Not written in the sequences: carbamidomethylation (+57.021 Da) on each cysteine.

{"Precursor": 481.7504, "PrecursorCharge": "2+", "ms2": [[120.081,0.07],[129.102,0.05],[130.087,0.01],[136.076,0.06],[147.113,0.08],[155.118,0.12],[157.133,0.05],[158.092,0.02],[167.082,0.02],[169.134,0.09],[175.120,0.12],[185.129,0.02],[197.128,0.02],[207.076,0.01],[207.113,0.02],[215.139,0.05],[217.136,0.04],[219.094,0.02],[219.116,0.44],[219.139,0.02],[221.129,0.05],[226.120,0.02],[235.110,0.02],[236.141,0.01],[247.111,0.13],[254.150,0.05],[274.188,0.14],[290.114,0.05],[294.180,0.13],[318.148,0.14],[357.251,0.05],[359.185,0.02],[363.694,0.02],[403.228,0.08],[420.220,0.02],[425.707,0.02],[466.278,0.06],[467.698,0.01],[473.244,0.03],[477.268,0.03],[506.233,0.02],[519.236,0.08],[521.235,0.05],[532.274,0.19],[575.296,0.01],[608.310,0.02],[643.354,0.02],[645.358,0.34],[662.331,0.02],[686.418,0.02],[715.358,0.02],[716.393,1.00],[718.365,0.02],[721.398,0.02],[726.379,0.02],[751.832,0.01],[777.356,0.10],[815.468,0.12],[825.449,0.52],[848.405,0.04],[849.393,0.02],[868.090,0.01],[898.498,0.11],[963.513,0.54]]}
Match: M(+15.99)VALEEVR (0.99)
Mods: oxidation on M1
Error: -4.2 ppm
Intensity explained: 50%
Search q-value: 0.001
Observed mass: 961.486 Da
Fragment assignments: 175.120 -> y1, 274.188 -> y2, 403.228 -> y3, 532.274 -> y4, 645.358 -> y5, 716.393 -> y6, 815.468 -> y7, 247.111 -> b2, 318.148 -> b3, 158.092 -> y1-NH3, 254.150 -> b3-CH4SO, 219.116 -> a2, 473.244 -> p-NH3^2, 157.133 -> internal AL-CO, 185.129 -> internal AL

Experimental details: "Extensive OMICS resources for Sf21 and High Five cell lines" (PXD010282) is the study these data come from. Species listed for the study: Spodoptera frugiperda and Trichoplusia ni. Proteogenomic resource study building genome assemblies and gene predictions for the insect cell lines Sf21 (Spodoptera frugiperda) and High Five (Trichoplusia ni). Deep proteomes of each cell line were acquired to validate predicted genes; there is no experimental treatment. The sample: strain: High Five; material: cells; extract: tryptic peptides, high pH reversed-phase prefractionated; method: MaxQuant Andromeda peak list, HCD FTMS. Digestion protease: trypsin. Fragment m/z values are singly charged equivalents where a charge could be assigned, and as recorded otherwise.